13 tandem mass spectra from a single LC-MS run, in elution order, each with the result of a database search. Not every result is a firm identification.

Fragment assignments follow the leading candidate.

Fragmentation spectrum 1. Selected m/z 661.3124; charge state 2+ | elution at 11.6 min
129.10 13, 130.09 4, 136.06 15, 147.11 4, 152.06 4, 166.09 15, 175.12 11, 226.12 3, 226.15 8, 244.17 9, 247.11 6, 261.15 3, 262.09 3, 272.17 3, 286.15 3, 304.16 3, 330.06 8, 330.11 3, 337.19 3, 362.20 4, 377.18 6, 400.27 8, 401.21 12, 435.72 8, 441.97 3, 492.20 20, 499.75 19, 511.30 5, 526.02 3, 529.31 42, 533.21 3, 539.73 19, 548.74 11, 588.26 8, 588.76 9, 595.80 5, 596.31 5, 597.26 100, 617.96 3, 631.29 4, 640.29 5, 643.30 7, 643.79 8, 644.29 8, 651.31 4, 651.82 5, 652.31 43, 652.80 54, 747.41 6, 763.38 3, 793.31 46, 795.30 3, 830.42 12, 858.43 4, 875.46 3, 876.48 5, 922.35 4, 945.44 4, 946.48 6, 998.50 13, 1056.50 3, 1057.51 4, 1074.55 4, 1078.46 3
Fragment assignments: {"y9^2": 597.26, "precursor-NH3^2": 652.80, "b6": 793.31, "precursor-H2O^2": 652.31, "y4": 529.31, "b4": 492.20, "b8^2": 539.73, "y1-H2O": 129.10, "y6": 830.42, "y8^2": 548.74, "y9-NH3^2": 588.76, "y2": 244.17, "b9^2": 588.26, "b2": 226.15, "y3": 400.27, "b3": 377.18, "y4-H2O": 511.30, "b7": 922.35, "y1-NH3": 130.09, "y1": 147.11, "y7": 945.44, "b8": 1078.46, "ER internal": 286.15}
Peptide matches:
1. KPEDWDERPK and a sodium ion in place of a proton (+21.982 Da), position not fixed by the fragments 0.90
Protein: Calnexin (CANX, P27824) | Species: Homo sapiens

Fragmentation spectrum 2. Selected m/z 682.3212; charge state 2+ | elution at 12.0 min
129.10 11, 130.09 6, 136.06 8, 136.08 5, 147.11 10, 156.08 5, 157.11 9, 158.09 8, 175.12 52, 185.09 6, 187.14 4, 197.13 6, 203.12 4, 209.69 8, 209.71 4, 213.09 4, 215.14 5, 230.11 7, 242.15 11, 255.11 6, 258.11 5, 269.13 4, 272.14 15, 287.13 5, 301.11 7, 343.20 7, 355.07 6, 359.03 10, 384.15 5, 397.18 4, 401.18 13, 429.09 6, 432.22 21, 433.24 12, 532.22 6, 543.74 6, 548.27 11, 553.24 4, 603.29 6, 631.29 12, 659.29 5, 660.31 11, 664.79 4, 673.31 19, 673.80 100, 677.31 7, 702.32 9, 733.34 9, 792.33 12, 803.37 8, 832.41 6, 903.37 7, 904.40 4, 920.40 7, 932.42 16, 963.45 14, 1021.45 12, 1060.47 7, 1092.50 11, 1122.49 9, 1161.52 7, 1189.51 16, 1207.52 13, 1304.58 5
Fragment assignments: {"precursor-NH3^2": 673.80, "y1": 175.12, "y3": 432.22, "precursor-H2O^2": 673.31, "b8": 932.42, "b10": 1189.51, "b2": 272.14, "y8": 963.45, "y10": 1207.52, "b3": 401.18, "b5": 631.29, "y9": 1092.50, "b6": 702.32, "y6": 733.34, "y1-H2O": 157.11, "y1-NH3": 158.09, "b7": 803.37, "EQ-CO internal": 230.11, "a10": 1161.52, "b9": 1060.47, "b4": 532.22, "a5": 603.29, "b2-NH3": 255.11, "y7": 832.41, "EQ internal": 258.11, "b3-NH3": 384.15, "y2-NH3": 287.13}
Peptide matches:
1. RDEMVATEQER 0.99
Explained intensity: 61% | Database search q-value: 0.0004 | Protein: Sarcoplasmic/endoplasmic reticulum calcium ATPase 2 (ATP2A2, P16615) | Species: Homo sapiens | Order not fixed by the main ion series: none

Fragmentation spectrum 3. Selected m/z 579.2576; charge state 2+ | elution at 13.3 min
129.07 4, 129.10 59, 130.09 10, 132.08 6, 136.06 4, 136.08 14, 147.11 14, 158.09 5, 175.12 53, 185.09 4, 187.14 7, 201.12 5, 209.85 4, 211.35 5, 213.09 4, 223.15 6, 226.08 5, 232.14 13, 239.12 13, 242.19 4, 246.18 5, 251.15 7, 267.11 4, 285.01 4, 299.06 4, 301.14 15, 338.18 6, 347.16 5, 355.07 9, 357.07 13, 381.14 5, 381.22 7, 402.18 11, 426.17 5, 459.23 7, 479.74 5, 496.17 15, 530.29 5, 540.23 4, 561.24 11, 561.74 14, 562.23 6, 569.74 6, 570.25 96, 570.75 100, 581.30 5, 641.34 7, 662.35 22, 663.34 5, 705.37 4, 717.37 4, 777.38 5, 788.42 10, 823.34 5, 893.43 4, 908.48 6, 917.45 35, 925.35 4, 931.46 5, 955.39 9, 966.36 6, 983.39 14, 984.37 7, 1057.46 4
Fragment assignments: no assignments
Peptide matches: unassigned

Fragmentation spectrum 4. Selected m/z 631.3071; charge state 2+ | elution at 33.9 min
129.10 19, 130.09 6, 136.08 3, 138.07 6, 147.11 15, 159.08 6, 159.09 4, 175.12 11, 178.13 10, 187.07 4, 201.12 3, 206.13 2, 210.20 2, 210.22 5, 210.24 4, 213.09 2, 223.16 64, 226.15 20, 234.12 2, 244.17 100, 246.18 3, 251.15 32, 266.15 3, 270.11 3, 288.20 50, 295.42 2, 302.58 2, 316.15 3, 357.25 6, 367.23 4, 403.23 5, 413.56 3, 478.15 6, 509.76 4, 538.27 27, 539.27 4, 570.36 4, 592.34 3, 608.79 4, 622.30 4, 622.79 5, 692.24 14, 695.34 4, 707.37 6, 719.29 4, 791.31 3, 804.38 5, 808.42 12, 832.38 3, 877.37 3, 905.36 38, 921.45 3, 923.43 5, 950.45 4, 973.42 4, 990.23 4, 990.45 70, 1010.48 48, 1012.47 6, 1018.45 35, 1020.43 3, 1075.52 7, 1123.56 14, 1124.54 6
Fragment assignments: {"y2": 244.17, "a10": 990.45, "b9": 905.36, "b10": 1018.45, "y10^2": 538.27, "y2-H2O": 226.15, "y1-H2O": 129.10, "y1": 147.11, "b7": 692.24, "y10": 1075.52, "y6": 707.37, "y1-NH3": 130.09, "y3": 357.25, "a2": 159.08, "precursor-NH3^2": 622.79, "precursor-H2O^2": 622.30, "y9^2": 509.76, "y5": 570.36, "b2": 187.07, "b8": 791.31, "y8": 921.45, "GPD internal": 270.11}
Peptide matches:
1. GEGPDVDVNLPK with a sodium ion in place of a proton (+21.982 Da) (unlocalised) 0.90
Protein: Neuroblast differentiation-associated protein AHNAK (AHNAK, Q09666) | Species: Homo sapiens

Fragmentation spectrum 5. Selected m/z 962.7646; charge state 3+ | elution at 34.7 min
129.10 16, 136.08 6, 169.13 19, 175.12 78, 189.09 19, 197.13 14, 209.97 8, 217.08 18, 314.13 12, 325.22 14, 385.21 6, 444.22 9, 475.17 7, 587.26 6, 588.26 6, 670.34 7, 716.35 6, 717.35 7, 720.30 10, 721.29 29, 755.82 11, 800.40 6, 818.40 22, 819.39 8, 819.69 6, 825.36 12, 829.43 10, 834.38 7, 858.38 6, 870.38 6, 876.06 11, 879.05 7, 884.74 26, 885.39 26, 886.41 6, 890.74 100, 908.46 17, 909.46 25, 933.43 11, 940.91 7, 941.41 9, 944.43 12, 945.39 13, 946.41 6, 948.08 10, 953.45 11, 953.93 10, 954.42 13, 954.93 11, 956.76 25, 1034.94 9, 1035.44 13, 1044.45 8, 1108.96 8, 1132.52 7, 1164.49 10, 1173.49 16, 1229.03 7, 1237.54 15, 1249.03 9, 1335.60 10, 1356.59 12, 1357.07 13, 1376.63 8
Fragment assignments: {"y24^3": 890.74, "y1": 175.12, "precursor-H2O^3": 956.76, "y8": 818.40, "a2": 189.09, "b2": 217.08, "y21^2": 1173.49, "y22^2": 1237.54, "PVK internal": 325.22, "y19-H2O^2": 1035.44, "b25^2": 1356.59, "b3": 314.13, "y9": 933.43, "b13^2": 755.82, "y21-H2O^2": 1164.49, "y24^2": 1335.60, "y4": 444.22, "b18^2": 1034.94, "y13": 1376.63, "y19^2": 1044.45, "y22-NH3^2": 1229.03, "b6": 670.34, "y11": 1132.52, "y7": 717.35, "b8": 886.41, "y8-H2O": 800.40}
Peptide matches:
1. SEPVKEESSELEQPFAQDTSSVGPDR, carrying a potassium ion in place of a proton (+37.956 Da) at an undetermined site 0.90

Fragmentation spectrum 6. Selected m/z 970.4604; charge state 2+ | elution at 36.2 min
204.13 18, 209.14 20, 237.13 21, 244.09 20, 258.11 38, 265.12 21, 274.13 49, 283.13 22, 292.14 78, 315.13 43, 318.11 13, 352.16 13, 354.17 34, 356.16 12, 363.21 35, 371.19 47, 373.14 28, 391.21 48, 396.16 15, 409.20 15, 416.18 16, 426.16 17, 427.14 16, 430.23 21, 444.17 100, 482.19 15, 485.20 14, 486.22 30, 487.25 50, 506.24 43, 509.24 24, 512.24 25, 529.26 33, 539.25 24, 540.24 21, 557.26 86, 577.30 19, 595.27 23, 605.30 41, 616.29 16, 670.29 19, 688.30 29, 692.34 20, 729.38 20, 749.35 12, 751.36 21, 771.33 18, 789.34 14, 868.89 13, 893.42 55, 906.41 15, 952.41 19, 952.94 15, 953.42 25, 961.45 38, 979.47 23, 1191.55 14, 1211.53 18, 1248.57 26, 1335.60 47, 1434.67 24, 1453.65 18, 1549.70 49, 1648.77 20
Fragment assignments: {"b3": 292.14, "y17^2": 893.42, "y5": 487.25, "b3-H2O": 274.13, "y15": 1549.70, "b4": 391.21, "y13": 1335.60, "b5": 506.24, "b6": 605.30, "a4": 363.21, "y12": 1248.57, "y14": 1434.67, "y9": 979.47, "y4": 430.23, "b7": 692.34, "y16": 1648.77, "y7": 729.38, "b14": 1453.65, "y2": 204.13, "b12": 1211.53, "y6": 616.29, "y11": 1191.55, "HVD internal": 352.16, "b17^2": 868.89, "b8": 749.35}
Peptide matches:
1. GPHVDVSGPDIDIEGPEGK, carrying a sodium ion in place of a proton (+21.982 Da) at an undetermined site 0.90
Protein: Neuroblast differentiation-associated protein AHNAK (AHNAK, Q09666) | Species: Homo sapiens

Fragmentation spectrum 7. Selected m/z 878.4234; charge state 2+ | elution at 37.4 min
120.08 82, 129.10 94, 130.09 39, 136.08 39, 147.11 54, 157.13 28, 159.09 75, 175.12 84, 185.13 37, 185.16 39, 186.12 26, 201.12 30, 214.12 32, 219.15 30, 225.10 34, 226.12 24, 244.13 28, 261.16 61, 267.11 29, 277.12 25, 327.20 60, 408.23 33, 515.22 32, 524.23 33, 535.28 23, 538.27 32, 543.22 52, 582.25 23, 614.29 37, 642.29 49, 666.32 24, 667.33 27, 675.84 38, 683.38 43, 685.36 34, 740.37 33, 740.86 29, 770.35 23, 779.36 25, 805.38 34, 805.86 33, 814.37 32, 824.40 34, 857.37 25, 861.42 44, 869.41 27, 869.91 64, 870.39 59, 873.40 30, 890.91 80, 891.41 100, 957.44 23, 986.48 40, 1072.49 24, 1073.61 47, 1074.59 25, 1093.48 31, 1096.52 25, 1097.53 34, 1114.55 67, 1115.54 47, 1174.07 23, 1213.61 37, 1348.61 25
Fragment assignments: {"y1-H2O": 129.10, "imm. F": 120.08, "y10": 1114.55, "precursor-NH3^2": 869.91, "y2": 261.16, "y1": 147.11, "b4": 543.22, "b5": 642.29, "y9": 986.48, "y1-NH3": 130.09, "y12^2": 675.84, "y11": 1213.61, "a5": 614.29, "y10-NH3": 1097.53, "b14^2": 805.38, "y13^2": 740.37, "y3": 408.23, "a4": 515.22, "b9": 1093.48, "y2-NH3": 244.13, "y12-NH3^2": 667.33, "precursor-H2O^2": 869.41, "b2": 277.12, "b7": 857.37, "y10-H2O": 1096.52, "b12": 1348.61, "b6": 770.35}
Peptide matches:
1. FEEHVQSVDIAAFNK with a sodium ion in place of a proton (+21.982 Da); the site is not settled 0.90
Protein: Elongation factor 1-delta (EEF1D, P29692) | Species: Homo sapiens

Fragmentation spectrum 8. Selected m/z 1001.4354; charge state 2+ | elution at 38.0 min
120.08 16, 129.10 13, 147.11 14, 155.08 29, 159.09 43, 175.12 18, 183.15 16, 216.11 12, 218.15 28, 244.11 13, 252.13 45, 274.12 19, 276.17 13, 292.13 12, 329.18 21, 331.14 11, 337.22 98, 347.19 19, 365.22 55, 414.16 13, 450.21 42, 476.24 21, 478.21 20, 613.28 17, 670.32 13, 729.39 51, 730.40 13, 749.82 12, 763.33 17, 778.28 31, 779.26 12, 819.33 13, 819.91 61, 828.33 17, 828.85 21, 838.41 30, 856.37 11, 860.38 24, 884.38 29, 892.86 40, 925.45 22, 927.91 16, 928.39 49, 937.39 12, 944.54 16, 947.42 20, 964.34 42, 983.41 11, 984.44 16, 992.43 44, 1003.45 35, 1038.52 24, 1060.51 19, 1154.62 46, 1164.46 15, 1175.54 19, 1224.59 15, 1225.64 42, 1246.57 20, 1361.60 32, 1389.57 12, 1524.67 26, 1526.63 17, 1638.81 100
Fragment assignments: {"b17^2": 928.39, "precursor-H2O^2": 992.43, "imm. W": 159.09, "a4": 450.21, "b8": 964.34, "b16^2": 892.86, "y13": 1361.60, "y8": 838.41, "y16^2": 884.38, "y2": 218.15, "y14": 1524.67, "y10": 1038.52, "y9": 925.45, "y3-H2O": 329.18, "y4": 476.24, "b4": 478.21, "y12": 1246.57, "b3-H2O": 274.12, "y11": 1175.54, "y3": 347.19, "b15^2": 828.33, "b14": 1526.63, "y5": 613.28, "y17^2": 927.91, "imm. F": 120.08, "b10": 1164.46, "y1": 147.11, "y1-H2O": 129.10, "y6": 670.32, "GW internal": 244.11, "b15-H2O^2": 819.33, "b3": 292.13, "b13": 1389.57, "GW-CO internal": 216.11, "SGW internal": 331.14}
Peptide matches:
1. FSGWYDADLSPAGHEEAK plus a sodium ion in place of a proton (+21.982 Da), site not determined 0.90
Protein: Phosphoglycerate mutase 1 (PGAM1, P18669) | Species: Homo sapiens

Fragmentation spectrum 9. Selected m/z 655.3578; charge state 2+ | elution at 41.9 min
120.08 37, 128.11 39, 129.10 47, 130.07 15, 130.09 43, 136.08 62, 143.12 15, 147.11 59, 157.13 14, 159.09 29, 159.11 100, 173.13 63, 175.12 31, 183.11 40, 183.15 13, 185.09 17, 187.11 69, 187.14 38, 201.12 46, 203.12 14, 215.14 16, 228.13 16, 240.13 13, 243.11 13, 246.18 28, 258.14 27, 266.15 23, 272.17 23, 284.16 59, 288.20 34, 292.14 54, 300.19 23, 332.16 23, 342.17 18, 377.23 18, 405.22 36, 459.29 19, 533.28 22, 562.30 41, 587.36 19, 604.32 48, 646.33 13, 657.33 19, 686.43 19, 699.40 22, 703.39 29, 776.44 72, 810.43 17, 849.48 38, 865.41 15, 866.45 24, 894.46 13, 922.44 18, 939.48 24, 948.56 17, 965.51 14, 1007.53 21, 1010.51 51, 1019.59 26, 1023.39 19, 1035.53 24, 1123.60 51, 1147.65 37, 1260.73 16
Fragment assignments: {"a2": 159.11, "b2": 187.11, "y1": 147.11, "y10": 1123.60, "y9": 1010.51, "y1-H2O": 129.10, "y1-NH3": 130.09, "y10^2": 562.30, "y2-NH3": 258.14, "y8": 939.48, "b10": 1035.53, "b3": 300.19, "a10": 1007.53, "b9": 922.44, "y7": 810.43, "a9": 894.46}
Peptide matches:
1. SVLAETEGILQK plus a sodium ion in place of a proton (+21.982 Da), site not determined 0.90
Protein: Kinectin (KTN1, Q86UP2) | Species: Homo sapiens

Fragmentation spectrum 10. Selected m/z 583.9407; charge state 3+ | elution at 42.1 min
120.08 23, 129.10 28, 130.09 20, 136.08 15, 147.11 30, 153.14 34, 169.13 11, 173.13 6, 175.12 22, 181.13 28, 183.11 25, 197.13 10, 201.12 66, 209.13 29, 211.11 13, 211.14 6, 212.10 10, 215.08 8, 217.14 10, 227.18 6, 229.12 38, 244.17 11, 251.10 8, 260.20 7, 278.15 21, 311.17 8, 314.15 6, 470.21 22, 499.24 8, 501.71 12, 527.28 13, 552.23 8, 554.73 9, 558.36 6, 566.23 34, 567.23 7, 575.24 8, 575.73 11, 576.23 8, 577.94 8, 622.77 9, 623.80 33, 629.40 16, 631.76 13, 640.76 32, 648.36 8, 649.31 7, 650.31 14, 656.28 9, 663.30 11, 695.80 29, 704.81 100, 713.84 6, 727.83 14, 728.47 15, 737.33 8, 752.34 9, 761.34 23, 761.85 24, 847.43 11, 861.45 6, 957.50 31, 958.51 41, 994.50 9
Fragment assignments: {"y12^2": 704.81, "a2": 201.12, "b2": 229.12, "y1": 147.11, "y12-H2O^2": 695.80, "y1-H2O": 129.10, "y12^3": 470.21, "y2": 278.15, "y1-NH3": 130.09, "b2-H2O": 211.11, "y13-H2O^2": 752.34, "y11^2": 656.28, "PVN internal": 311.17, "precursor-H2O^3": 577.94}
Peptide matches:
1. EVIPVNVPEAQEEMK, carrying a calcium ion in place of two protons (+37.947 Da) at an undetermined site 0.40
2. another sequence or form 0.60

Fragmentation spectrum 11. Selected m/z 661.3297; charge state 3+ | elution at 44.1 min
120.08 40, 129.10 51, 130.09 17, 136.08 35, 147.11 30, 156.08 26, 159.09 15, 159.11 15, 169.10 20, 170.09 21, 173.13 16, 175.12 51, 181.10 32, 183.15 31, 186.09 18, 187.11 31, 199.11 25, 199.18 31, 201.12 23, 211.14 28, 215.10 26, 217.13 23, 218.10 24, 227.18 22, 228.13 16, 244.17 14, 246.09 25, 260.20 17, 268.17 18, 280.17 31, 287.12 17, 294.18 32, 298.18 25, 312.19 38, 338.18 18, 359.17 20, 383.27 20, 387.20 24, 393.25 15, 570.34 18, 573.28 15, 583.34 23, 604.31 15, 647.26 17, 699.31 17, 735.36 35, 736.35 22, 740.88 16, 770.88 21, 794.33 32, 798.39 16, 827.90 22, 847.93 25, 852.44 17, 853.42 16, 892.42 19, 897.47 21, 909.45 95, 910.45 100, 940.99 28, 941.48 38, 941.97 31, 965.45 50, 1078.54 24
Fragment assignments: {"y1-H2O": 129.10, "y13^2": 735.36, "a2": 187.11, "y1": 147.11, "b2": 215.10, "y4": 583.34, "y15^2": 827.90, "y14^2": 770.88, "y2": 260.20, "y7": 852.44, "y1-NH3": 130.09, "imm. W": 159.09}
Peptide matches:
1. VDINAPDVGVQGPDWHLK + a sodium ion in place of a proton (+21.982 Da) (site open) 0.90
Protein: Neuroblast differentiation-associated protein AHNAK (AHNAK, Q09666) | Species: Homo sapiens

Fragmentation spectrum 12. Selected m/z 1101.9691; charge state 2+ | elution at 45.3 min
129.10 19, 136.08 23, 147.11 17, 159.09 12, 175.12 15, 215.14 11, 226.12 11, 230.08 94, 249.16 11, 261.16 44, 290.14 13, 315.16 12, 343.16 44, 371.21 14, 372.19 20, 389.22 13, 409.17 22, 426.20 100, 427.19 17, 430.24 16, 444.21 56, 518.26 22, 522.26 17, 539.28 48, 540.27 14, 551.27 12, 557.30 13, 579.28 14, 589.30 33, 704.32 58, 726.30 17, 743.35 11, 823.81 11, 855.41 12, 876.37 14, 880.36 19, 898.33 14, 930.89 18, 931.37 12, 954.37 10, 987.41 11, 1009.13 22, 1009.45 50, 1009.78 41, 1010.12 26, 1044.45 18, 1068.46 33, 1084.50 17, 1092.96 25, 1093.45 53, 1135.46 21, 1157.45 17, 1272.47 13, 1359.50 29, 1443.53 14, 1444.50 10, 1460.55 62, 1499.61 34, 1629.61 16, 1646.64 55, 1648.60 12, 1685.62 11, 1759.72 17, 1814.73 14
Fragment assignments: {"b4-H2O": 426.20, "b2": 230.08, "y13": 1460.55, "y6": 704.32, "b4": 444.21, "y14": 1646.64, "precursor-NH3^2": 1093.45, "b5-H2O": 539.28, "b3": 343.16, "y2": 261.16, "b13": 1499.61, "b9": 1068.46, "y12": 1359.50, "precursor-H2O^2": 1092.96, "y4": 518.26, "y10": 1135.46, "y3-NH3": 372.19, "y15^2": 880.36, "y1-H2O": 129.10, "y18^2": 1044.45, "y16^2": 930.89, "y15": 1759.72, "y1": 147.11, "y14-NH3": 1629.61, "b5-NH3": 540.27, "b16": 1814.73, "y3-H2O": 371.21, "y8": 876.37, "y13-NH3": 1443.53, "b5": 557.30, "y3": 389.22, "y11": 1272.47, "imm. W": 159.09, "a3": 315.16, "LT internal": 215.14}
Peptide matches:
1. DNLTLWTSDMQGDGEEQNK, carrying a sodium ion in place of a proton (+21.982 Da) at an undetermined site 0.90
Protein: 14-3-3 protein epsilon (YWHAE, P62258) | Species: Homo sapiens

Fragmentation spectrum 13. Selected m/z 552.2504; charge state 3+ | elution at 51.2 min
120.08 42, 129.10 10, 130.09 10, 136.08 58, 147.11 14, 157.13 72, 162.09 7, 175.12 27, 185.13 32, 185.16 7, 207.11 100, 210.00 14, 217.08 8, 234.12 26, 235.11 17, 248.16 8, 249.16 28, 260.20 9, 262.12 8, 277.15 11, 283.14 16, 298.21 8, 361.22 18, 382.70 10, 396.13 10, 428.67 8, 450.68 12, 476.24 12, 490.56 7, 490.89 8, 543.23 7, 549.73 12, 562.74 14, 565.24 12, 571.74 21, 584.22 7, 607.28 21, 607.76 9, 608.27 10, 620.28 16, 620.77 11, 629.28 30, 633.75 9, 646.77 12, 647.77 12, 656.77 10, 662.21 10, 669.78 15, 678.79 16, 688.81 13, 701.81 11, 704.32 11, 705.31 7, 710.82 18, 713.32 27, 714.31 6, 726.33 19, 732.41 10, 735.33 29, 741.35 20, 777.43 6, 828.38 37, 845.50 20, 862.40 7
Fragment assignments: {"a2": 207.11, "imm. Y": 136.08, "imm. F": 120.08, "y11^2": 629.28, "y12^2": 710.82, "b2": 235.11, "y11-H2O^2": 620.28, "y1": 147.11, "y11-NH3^2": 620.77, "y12-H2O^2": 701.81, "y1-H2O": 129.10, "y1-NH3": 130.09, "y2": 248.16}
Peptide matches:
1. SFYPEEVSSMVLTK and a calcium ion in place of two protons (+37.947 Da), position not fixed by the fragments 0.30
2. another sequence or form 0.70

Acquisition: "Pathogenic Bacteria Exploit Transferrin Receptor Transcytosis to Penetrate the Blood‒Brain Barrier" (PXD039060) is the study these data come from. Species sampled: Homo sapiens. The sample: strain: HBMEC (human brain microvascular endothelial cells). Protease for the digest: trypsin. Instrument used: Q Exactive HF. Fragmentation used: HCD.